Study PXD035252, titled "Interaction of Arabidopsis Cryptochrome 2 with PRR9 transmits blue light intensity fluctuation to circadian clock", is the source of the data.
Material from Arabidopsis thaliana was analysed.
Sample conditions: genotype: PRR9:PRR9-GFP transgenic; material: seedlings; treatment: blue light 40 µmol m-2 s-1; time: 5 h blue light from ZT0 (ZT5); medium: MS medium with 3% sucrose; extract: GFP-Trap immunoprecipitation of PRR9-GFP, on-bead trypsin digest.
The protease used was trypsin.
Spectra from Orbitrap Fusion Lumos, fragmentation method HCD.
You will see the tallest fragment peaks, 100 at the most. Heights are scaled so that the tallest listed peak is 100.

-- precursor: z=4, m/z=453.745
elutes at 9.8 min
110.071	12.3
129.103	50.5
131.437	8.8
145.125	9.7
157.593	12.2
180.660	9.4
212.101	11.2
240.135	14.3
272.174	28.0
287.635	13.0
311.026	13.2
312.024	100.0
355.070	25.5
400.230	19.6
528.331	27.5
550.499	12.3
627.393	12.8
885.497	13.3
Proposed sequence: KQKPNTTEEEVKQPR
How sure: probable
Molecular formula: C76H130N24O27 | Calculated monoisotopic mass: 1810.9537 Da | Share of listed intensity explained: 26% | From protein: Expressed protein (At2g15270, Q9SHU9) | Location: 145-159
Ions assigned: 272.174 y2+, 400.230 y3+, 528.331 y4+, 627.393 y5+, 240.135 b2-NH3+